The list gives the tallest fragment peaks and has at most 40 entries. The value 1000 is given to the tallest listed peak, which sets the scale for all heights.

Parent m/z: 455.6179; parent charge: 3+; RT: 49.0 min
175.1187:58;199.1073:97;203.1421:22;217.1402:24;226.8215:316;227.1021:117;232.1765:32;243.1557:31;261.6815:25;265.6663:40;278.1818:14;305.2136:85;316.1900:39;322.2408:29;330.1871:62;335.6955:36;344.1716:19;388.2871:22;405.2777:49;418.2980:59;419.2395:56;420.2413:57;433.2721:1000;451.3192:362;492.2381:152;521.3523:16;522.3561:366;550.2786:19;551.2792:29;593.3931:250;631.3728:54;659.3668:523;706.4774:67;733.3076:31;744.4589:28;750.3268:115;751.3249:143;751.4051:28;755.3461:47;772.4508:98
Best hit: [TMTpro]-QPELAAK[TMTpro]
Probability correct: 95%
Modified residues: a TMTpro tag on the N-terminus and a TMTpro tag on K7
Elemental formula: C49[13C]14H107N11[15N]4O17
Calculated mass: 1363.8320 Da
Error: -0.1 ppm
Cleavages seen: 5 of 6
Precursor neutral mass: 1363.832 Da
Order taken from the database: P2-E3
Matched peaks:
175.1187:58 [?];199.1073:97 [int PE-CO];203.1421:22 [?];217.1402:24 [?];226.8215:316 [?];227.1021:117 [int PE];232.1765:32 [?];243.1557:31 [?];261.6815:25 [y2++];265.6663:40 [?];278.1818:14 [?];305.2136:85 [intact tag];316.1900:39 [?];322.2408:29 [?];330.1871:62 [?];335.6955:36 [?];344.1716:19 [?];388.2871:22 [?];405.2777:49 [a1+];418.2980:59 [?];419.2395:56 [?];420.2413:57 [?];433.2721:1000 [b1+];451.3192:362 [y1+];492.2381:152 [?];521.3523:16 [?];522.3561:366 [y2+];550.2786:19 [?];551.2792:29 [?];593.3931:250 [y3+];631.3728:54 [a3+];659.3668:523 [b3+];706.4774:67 [y4+];733.3076:31 [?];744.4589:28 [a4+];750.3268:115 [?];751.3249:143 [?];751.4051:28 [?];755.3461:47 [?];772.4508:98 [b4+]

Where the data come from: Enzyme used for proteolysis: trypsin. The instrument used was Orbitrap Fusion Lumos.